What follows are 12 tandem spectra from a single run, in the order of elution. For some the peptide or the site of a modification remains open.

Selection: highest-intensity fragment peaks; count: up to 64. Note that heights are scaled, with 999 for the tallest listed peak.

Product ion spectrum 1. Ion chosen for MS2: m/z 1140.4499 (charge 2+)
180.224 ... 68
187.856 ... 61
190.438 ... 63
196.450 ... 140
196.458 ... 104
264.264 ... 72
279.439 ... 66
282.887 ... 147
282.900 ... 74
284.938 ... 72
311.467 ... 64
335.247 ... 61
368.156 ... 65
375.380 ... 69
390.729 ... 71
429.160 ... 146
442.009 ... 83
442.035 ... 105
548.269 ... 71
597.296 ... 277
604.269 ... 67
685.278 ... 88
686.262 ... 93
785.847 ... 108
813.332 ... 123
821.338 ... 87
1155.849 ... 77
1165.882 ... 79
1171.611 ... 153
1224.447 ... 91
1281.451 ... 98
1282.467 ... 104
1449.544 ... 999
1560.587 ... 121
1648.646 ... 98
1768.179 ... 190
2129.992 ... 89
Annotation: b4-H2O at 429.160 | b7-H2O at 685.278 | b7-NH3 at 686.262 | b8-H2O at 813.332 | y10 at 1224.447 | y11 at 1281.451 | y13 at 1449.544 | y14-NH3 at 1560.587 | y15 at 1648.646
Proposed peptide: EESTGQAQPAGSEEDEDEEDK
Estimated probability: 60%
Competing matches: anything else - 40%
Precursor neutral mass: 2278.885 Da

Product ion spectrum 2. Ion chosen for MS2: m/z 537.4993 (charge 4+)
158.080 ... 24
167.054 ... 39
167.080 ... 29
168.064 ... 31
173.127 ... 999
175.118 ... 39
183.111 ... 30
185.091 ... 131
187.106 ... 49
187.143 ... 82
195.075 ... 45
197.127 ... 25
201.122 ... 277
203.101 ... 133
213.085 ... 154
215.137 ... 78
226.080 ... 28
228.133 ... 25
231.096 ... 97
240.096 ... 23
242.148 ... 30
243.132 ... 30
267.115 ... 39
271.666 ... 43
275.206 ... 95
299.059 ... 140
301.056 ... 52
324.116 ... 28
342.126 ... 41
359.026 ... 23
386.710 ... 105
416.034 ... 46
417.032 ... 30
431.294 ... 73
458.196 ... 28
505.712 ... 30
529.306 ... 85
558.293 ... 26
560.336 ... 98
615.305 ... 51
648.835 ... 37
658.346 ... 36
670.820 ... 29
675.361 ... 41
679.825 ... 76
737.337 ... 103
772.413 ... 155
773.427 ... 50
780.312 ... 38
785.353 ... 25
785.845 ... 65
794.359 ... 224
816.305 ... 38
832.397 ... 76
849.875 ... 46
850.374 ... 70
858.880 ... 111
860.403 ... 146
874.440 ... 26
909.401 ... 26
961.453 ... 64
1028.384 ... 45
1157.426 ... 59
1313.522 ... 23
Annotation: a2 at 173.127 | b2-H2O at 183.111 | int(PD-CO) at 185.091 | b2 at 201.122 | int(ET-CO) at 203.101 | int(PD) at 213.085 | int(LE-CO) at 215.137 | int(ET) at 231.096 | int(LE) at 243.132 | y5-H2O 2+ at 271.666 | y2 at 275.206 | int(EPD-H2O) at 324.116 | int(EPD) at 342.126 | y7 2+ at 386.710 | y4 at 431.294 | int(EDRG) at 458.196 | y5 at 560.336 | y11 2+ at 615.305 | y12-H2O 2+ at 670.820 | y6 at 675.361 | y12 2+ at 679.825 | y13 2+ at 737.337 | y7 at 772.413 | y14-H2O 2+ at 785.353 | y14-NH3 2+ at 785.845 | y14 2+ at 794.359 | y15-H2O 2+ at 849.875 | y15-NH3 2+ at 850.374 | y15 2+ at 858.880 | y16 2+ at 909.401
Proposed peptide: SLETENDEDRGEPDEGVKK
Estimated probability: 99%
Formula: C86H139N25O39; Calculated mass: 2145.9662 Da; Precursor mass error: +0.9 ppm; Intensity explained: 69%; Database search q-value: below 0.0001; From protein: von Willebrand factor A domain-containing protein 5A-like (LOC115566878, A0A671W736); Precursor neutral mass: 2145.968 Da

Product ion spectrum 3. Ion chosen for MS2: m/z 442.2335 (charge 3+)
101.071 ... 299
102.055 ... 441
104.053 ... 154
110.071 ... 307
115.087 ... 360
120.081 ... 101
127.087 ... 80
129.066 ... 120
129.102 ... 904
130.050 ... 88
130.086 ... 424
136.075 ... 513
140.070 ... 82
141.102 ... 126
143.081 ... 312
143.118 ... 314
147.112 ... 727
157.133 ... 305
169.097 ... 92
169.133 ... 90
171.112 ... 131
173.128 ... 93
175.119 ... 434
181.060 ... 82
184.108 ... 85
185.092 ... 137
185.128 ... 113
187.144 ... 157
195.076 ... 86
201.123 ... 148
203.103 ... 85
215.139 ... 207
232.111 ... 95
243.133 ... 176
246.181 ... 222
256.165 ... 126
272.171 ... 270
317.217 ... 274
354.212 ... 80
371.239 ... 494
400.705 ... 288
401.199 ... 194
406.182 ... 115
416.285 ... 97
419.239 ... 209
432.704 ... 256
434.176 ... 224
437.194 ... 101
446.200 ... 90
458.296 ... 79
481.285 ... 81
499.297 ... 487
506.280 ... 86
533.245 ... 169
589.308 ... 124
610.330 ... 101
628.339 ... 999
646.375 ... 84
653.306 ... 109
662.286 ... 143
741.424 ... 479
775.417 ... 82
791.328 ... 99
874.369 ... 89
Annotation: a1 at 101.071 | Imm-E at 102.055 | Imm-H at 110.071 | y1-H2O at 129.102 | y1-NH3 at 130.086 | y1 at 147.112 | y2 at 246.181 | y3 at 317.217 | int(ETVA) at 401.199 | y4 at 416.285 | b4-NH3 at 434.176 | b8-H2O 2+ at 446.200 | y9 2+ at 506.280 | b5-NH3 at 533.245 | y6 at 646.375 | b6-NH3 at 662.286 | y7 at 775.417 | b7-NH3 at 791.328
Proposed peptide: QNAHVEETVAVK
Estimated probability: 99%
Formula: C56H93N17O20; Calculated mass: 1323.6783 Da; Precursor mass error: +0.3 ppm; Intensity explained: 34%; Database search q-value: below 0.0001; From protein: Poly [ADP-ribose] polymerase (parp14rs1, A0A671W0L9); Precursor neutral mass: 1323.679 Da

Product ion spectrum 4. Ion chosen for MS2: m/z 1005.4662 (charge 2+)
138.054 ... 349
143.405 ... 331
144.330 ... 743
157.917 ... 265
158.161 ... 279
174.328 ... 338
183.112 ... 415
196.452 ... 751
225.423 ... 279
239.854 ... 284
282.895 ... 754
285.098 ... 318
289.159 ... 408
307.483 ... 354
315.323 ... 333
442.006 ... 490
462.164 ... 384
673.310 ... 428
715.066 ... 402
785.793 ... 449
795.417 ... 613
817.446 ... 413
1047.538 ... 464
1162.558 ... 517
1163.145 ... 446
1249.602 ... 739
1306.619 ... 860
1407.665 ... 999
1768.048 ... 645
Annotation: b2-H2O at 183.112 | y2 at 289.159 | y8 at 817.446 | y10 at 1047.538 | y11 at 1162.558 | y12 at 1249.602 | y13 at 1306.619 | y14 at 1407.665
Proposed peptide: VTEGSETGSDETGSGTLLNR
Estimated probability: 90%
Formula: C79H132N24O37; Calculated mass: 2008.9185 Da; Precursor mass error: -0.3 ppm; Intensity explained: 34%; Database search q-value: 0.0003; Precursor neutral mass: 2008.918 Da

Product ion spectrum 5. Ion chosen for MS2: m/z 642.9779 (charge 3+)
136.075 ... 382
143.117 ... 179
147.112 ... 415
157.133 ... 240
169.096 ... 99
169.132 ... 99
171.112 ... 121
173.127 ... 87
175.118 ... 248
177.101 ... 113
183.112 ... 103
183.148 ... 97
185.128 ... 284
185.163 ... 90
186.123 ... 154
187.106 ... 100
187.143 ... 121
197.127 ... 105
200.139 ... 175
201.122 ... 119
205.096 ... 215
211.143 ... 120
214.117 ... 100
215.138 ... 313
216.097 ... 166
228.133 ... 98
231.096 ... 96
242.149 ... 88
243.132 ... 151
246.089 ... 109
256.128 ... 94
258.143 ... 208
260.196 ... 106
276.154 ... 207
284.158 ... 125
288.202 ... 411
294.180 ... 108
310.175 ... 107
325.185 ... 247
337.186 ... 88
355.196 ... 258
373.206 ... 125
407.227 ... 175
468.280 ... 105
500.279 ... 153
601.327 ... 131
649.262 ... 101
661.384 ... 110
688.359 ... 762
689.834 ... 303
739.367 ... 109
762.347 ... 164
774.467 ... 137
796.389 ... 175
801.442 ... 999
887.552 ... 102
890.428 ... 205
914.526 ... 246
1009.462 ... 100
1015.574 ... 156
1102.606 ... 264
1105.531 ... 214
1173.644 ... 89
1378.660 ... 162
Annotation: y1 at 147.112 | a2 at 177.101 | b2 at 205.096 | y2-H2O at 258.143 | y2 at 276.154 | y5 at 649.262 | y12 2+ at 689.834 | y13 2+ at 739.367 | y6 at 762.347 | y14 2+ at 796.389 | y16 2+ at 890.428 | y9 at 1105.531 | y12 at 1378.660
Proposed peptide: FGMNVSSVSQKIEEDEK
Estimated probability: 99%
Formula: C81H131N21O31S; Calculated mass: 1925.9041 Da; Precursor mass error: +4.1 ppm; Intensity explained: 22%; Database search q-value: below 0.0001; From protein: SAP domain containing ribonucleoprotein (sarnp, A0A671UZD7); Precursor neutral mass: 1925.912 Da
Likely co-fragmented peptide: IASTILSTPDLR/2 at m/z 643.87, with y1 at 175.118 | b2 at 185.128 | y2 at 288.202 | b4 at 373.206 | y4 at 500.279 | y5 at 601.327 | y6 at 688.359 | y7 at 801.442 | y8 at 914.526 | y9 at 1015.574 | y10 at 1102.606 | y11 at 1173.644

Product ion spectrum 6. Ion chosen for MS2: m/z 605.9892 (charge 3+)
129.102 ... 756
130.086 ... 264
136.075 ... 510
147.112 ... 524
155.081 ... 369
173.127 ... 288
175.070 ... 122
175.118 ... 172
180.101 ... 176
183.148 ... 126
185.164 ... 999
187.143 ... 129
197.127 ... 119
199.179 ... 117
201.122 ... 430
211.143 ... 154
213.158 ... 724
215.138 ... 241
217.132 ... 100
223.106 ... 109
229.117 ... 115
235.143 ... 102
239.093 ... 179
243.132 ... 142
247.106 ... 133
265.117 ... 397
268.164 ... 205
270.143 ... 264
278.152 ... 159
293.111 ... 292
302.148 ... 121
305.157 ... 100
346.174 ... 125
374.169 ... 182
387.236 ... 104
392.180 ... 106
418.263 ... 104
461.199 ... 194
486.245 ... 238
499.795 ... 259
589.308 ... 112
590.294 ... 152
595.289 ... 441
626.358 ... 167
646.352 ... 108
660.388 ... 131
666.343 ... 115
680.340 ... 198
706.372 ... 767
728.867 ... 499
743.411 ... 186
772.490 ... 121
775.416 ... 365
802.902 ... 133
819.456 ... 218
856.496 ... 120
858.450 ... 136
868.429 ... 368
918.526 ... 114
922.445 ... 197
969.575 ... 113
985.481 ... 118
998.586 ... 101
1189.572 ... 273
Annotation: y1-H2O at 129.102 | y1-NH3 at 130.086 | y1 at 147.112 | a2 at 185.164 | b2 at 213.158 | int(PGL) at 268.164 | y2 at 278.152 | int(FPG) at 302.148 | y13 3+ at 486.245 | int(PGLPSH) at 589.308 | y10 2+ at 595.289 | y12 2+ at 680.340 | y13 2+ at 728.867 | y7 at 868.429 | y10 at 1189.572
Proposed peptide: VIFPGLPSHPQHEVMK
Estimated probability: 90%
Formula: C84H130N22O21S; Calculated mass: 1814.9502 Da; Precursor mass error: -2.4 ppm; Intensity explained: 39%; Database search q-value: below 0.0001; From protein: Cystathionine gamma-lyase (CTH, A0A671Z3D7); Precursor neutral mass: 1814.946 Da

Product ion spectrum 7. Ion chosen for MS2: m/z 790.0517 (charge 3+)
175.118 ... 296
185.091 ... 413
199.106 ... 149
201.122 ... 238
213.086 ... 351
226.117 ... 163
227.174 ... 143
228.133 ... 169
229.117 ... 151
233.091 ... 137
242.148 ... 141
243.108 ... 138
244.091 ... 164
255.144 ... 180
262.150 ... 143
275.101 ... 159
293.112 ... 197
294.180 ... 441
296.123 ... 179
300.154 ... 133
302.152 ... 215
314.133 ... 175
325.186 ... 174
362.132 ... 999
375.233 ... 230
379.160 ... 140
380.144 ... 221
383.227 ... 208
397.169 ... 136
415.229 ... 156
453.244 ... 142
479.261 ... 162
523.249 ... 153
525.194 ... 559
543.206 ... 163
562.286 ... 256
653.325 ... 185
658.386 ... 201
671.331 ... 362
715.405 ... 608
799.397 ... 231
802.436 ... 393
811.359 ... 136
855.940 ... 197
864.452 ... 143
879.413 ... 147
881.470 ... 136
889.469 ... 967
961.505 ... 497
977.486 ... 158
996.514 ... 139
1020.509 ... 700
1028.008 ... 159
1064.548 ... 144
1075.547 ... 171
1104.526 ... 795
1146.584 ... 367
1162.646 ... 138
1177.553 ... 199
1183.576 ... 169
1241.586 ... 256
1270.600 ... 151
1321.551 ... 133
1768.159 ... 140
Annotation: a2 at 185.091 | b2 at 213.086 | y2 at 294.180 | b3-H2O at 296.123 | int(PTT) at 300.154 | b3 at 314.133 | b4-H2O at 397.169 | y4 at 523.249 | y14 2+ at 799.397 | y15 2+ at 855.940 | y7 at 879.413 | y17 2+ at 977.486 | y18 2+ at 1028.008 | y9 at 1104.526 | y10 at 1241.586
Proposed peptide: DPTTNEITAAIHPQLQDNDFK
Estimated probability: 99%
Formula: C102H158N28O37; Calculated mass: 2367.1343 Da; Precursor mass error: -0.4 ppm; Intensity explained: 24%; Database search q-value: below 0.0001; From protein: N-acyl-aromatic-L-amino acid amidohydrolase (LOC115583304, A0A671TVW0); Precursor neutral mass: 2367.133 Da

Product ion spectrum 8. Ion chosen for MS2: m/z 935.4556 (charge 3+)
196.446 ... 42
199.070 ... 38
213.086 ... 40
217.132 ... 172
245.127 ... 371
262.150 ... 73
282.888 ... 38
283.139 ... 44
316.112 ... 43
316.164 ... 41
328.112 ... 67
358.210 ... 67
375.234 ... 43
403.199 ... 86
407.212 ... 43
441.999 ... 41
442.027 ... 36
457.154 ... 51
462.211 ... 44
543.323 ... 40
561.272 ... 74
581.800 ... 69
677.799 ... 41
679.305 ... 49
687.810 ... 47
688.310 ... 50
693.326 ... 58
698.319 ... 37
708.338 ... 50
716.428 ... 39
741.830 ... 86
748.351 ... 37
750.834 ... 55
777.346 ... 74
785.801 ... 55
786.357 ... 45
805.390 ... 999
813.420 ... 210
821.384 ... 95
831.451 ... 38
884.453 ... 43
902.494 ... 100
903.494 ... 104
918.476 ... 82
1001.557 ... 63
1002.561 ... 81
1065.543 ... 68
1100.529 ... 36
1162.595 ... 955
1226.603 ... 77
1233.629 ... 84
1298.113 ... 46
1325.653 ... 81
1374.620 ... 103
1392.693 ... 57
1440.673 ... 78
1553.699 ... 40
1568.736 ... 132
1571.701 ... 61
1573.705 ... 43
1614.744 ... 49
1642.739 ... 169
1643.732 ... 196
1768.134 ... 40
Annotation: int(PF-CO) at 217.132 | int(PF) at 245.127 | int(APF) at 316.164 | int(PFI) at 358.210 | y8 2+ at 403.199 | y6 at 561.272 | y11 2+ at 581.800 | b15-H2O 2+ at 698.319 | y7 at 708.338 | b16-H2O 2+ at 741.830 | b16 2+ at 750.834 | b17-H2O 2+ at 777.346 | b17 2+ at 786.357 | y8 at 805.390 | b9 at 821.384 | y9 at 918.476 | y10 at 1065.543 | y11 at 1162.595 | y12 at 1233.629 | b17-H2O at 1553.699 | b17 at 1571.701 | a18 at 1614.744 | b18 at 1642.739 | b18 13C at 1643.732
Proposed peptide: AGPSGLNSHPSASSYSAAPFIPFSGGGQR
Estimated probability: 90%
Formula: C123H182N36O40; Calculated mass: 2803.3314 Da; Precursor mass error: +4.8 ppm; Intensity explained: 63%; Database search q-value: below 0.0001; From protein: ASPSCR1 tether for SLC2A4, UBX domain containing (aspscr1, A0A671TLF3); Precursor neutral mass: 2803.345 Da

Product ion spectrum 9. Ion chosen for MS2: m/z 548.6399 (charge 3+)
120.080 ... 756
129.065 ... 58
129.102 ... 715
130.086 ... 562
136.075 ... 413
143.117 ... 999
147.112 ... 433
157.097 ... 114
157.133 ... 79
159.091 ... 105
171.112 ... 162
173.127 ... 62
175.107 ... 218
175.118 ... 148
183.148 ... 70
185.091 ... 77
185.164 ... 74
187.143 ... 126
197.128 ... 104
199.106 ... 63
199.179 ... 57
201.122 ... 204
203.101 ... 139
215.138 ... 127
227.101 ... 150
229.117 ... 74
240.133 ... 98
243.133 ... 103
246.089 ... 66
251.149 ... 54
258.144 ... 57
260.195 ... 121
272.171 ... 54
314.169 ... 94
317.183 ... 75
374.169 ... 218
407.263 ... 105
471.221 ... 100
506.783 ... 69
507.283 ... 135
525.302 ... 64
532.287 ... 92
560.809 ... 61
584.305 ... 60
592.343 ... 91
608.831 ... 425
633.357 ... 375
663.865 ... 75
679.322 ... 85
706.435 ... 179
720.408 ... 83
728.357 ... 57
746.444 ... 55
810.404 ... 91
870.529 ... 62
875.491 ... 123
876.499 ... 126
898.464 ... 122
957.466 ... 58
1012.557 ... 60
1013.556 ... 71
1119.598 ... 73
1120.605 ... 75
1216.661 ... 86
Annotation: Imm-F at 120.080 | y1-H2O at 129.102 | y1-NH3 at 130.086 | a2 at 143.117 | y1 at 147.112 | b2 at 171.112 | int(PE-CO) at 199.106 | int(IE-CO) at 215.138 | int(PE) at 227.101 | int(EK-H2O) at 240.133 | int(IE) at 243.133 | int(EK) at 258.144 | y2 at 260.195 | y5 2+ at 317.183 | int(PFE) at 374.169 | y3 at 407.263 | int(PPFE) at 471.221 | b5 at 525.302 | int(PPFEL) at 584.305 | y10 2+ at 608.831 | y5 at 633.357 | y6 at 746.444 | y7 at 875.491 | y7 13C at 876.499 | b8 at 898.464 | y9 at 1119.598 | y9 13C at 1120.605 | y10 at 1216.661
Proposed peptide: GIEKPPFELPEFIK
Estimated probability: 99%
Formula: C80H122N16O21; Calculated mass: 1642.8970 Da; Precursor mass error: +0.5 ppm; Intensity explained: 64%; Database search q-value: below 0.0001; From protein: Splicing factor 3b, subunit 2 (SF3B2, A0A671VAC5); Precursor neutral mass: 1642.898 Da

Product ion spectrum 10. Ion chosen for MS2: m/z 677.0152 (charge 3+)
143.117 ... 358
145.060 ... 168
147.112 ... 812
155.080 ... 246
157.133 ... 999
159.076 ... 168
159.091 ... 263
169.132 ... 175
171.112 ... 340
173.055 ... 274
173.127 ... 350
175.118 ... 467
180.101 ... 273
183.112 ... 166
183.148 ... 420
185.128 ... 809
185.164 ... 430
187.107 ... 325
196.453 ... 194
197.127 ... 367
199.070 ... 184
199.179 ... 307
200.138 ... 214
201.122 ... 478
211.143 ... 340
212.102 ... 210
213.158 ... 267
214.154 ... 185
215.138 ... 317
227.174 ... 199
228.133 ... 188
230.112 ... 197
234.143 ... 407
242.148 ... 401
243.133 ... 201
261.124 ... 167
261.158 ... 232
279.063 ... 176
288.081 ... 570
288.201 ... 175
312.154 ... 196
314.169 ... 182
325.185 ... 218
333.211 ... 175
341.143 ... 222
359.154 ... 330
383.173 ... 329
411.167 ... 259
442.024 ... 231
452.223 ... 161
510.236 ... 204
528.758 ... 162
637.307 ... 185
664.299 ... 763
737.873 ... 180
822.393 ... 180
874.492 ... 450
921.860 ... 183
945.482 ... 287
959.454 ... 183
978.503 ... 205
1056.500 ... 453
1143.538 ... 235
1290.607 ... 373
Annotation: y1 at 147.112 | a2 at 157.133 | Imm-W at 159.091 | b2 at 185.128 | int(AGI) at 242.148 | b3 at 314.169 | y3 at 333.211 | y9 2+ at 528.758 | y13 2+ at 737.873 | y7 at 822.393 | y8 at 959.454 | y9 at 1056.500 | y10 at 1143.538 | y11 at 1290.607
Proposed peptide: ALEAGIAIFSPHTSWDSVK
Estimated probability: 98%
Formula: C93H141N23O28; Calculated mass: 2028.0316 Da; Precursor mass error: -3.9 ppm; Intensity explained: 28%; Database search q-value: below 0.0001; From protein: NIF3-like protein 1 (nif3l1, A0A671YGQ0); Precursor neutral mass: 2028.024 Da

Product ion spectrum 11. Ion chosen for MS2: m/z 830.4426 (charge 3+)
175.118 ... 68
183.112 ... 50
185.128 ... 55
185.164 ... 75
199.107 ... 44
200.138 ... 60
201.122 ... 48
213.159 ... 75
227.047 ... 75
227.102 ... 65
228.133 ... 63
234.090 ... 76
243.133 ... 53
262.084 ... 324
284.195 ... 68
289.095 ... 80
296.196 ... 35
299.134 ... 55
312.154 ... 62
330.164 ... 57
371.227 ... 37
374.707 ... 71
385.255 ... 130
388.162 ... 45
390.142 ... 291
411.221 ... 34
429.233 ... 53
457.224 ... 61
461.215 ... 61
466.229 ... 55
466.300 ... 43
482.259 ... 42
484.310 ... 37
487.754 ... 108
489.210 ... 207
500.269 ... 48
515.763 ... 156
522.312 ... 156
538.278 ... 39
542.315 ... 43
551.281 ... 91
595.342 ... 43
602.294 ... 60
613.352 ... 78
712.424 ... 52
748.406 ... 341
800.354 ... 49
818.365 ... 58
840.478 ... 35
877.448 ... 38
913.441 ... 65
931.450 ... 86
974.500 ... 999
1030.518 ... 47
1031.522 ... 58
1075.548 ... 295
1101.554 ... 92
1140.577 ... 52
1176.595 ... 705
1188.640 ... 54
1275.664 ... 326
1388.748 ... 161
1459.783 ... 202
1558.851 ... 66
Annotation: y1 at 175.118 | int(SL-H2O) at 183.112 | int(AL) at 185.128 | int(VI-CO) at 185.164 | int(TP) at 199.107 | int(QV-CO) at 200.138 | int(SL) at 201.122 | int(VI) at 213.159 | int(PE) at 227.102 | int(QV) at 228.133 | a2 at 234.090 | int(IE) at 243.133 | b2 at 262.084 | int(LVA) at 284.195 | int(C[Carbamidomethyl]Q) at 289.095 | int(IES-H2O) at 312.154 | int(IES) at 330.164 | int(SLVA) at 371.227 | y6 2+ at 374.707 | y3 at 385.255 | int(C[Carbamidomethyl]QV) at 388.162 | b3 at 390.142 | int(VIES) at 429.233 | a4 at 461.215 | y8 2+ at 487.754 | b4 at 489.210 | y4 at 522.312 | y9 2+ at 538.278 | b5 at 602.294 | y6 at 748.406 | b7-H2O at 800.354 | b7 at 818.365 | y7 at 877.448 | b8-H2O at 913.441 | b8 at 931.450 | y8 at 974.500 | b9 at 1030.518 | b9 13C at 1031.522 | y9 at 1075.548 | b10 at 1101.554 | y10 at 1176.595 | y11 at 1275.664 | y12 at 1388.748 | y13 at 1459.783 | y14 at 1558.851
Proposed peptide: TC[Carbamidomethyl]QVIESLVALVTTPEPEHPLR
Estimated probability: 99%
Formula: C109H181N29O35S; Calculated mass: 2488.2996 Da; Precursor mass error: +2.6 ppm; Intensity explained: 85%; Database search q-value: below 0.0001; From protein: E2 ubiquitin-conjugating enzyme (ube2l3a, A0A671TQB6); Precursor neutral mass: 2488.306 Da

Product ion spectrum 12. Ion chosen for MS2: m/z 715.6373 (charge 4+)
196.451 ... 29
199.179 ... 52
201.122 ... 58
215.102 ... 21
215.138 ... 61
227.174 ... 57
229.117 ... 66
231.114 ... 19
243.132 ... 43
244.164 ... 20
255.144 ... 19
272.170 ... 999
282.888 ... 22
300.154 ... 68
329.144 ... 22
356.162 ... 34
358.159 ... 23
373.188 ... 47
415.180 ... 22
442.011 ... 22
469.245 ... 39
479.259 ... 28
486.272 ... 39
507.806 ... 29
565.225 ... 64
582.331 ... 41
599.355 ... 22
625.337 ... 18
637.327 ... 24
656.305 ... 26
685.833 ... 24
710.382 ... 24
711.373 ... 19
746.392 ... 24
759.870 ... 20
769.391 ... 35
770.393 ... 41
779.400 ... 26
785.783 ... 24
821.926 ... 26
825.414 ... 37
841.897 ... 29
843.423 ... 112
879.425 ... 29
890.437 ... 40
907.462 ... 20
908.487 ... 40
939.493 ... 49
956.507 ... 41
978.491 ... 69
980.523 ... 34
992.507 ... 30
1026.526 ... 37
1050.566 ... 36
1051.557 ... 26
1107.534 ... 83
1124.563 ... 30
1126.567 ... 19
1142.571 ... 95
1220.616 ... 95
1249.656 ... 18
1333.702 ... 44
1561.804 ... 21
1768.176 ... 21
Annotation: int(LL-CO) at 199.179 | int(DI-CO) at 201.122 | int(LE-CO) at 215.138 | int(LL) at 227.174 | int(DI) at 229.117 | int(LE) at 243.132 | y2-NH3 at 255.144 | y2 at 272.170 | int(DIA) at 300.154 | int(EAQ) at 329.144 | b3-NH3 at 356.162 | int(LED) at 358.159 | b3 at 373.188 | int(DIAD) at 415.180 | b4-NH3 at 469.245 | int(HIID) at 479.259 | b4 at 486.272 | b5-NH3 at 582.331 | b5 at 599.355 | y12 2+ at 625.337 | b6-H2O at 710.382 | y20 3+ at 711.373 | y14 2+ at 746.392 | b7-H2O at 825.414 | b7 at 843.423 | y8 at 908.487 | b8 at 956.507 | y10 at 1050.566 | b10-H2O at 1124.563 | b10 at 1142.571 | y12 at 1249.656
Proposed peptide: QMLLLEDIADLLLEAQAATGHIIDPR
Estimated probability: 90%
Formula: C126H211N33O40S; Calculated mass: 2858.5212 Da; Precursor mass error: -0.4 ppm; Intensity explained: 67%; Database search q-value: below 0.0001; From protein: Desmoplakin b (LOC115591463, A0A671W225); Precursor neutral mass: 2858.520 Da

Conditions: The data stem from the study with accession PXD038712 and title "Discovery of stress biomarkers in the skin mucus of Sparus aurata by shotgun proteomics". Organism: Sparus aurata. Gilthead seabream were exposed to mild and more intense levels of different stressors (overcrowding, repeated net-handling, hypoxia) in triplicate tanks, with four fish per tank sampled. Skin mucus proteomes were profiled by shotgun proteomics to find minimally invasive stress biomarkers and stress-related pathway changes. Sample conditions: material: skin mucus; treatment: repeated net-handling. Protease: trypsin. Spectra from Q Exactive.